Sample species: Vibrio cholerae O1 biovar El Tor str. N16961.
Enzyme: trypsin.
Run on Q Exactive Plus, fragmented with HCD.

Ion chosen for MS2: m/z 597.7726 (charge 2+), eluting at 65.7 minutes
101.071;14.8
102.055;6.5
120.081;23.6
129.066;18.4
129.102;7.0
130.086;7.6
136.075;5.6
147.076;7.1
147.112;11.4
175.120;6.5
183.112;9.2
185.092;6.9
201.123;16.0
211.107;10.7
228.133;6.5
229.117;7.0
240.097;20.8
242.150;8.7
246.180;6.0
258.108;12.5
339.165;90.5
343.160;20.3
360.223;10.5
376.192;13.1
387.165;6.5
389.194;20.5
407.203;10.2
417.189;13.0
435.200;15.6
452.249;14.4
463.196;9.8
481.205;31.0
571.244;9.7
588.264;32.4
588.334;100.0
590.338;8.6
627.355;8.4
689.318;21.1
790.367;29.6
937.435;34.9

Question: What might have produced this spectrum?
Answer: {"EQFTTPDNSR": 0.99}

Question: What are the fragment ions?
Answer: 175.120 = y1 | 376.192 = y3 | 689.318 = y6 | 790.367 = y7 | 937.435 = y8 | 258.108 = b2 | 571.244 = y5-NH3 | 240.097 = b2-H2O | 387.165 = b3-H2O | 102.055 = a1 | 101.071 = Imm-Q | 120.081 = Imm-F

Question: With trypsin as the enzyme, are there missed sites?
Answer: No missed cleavages.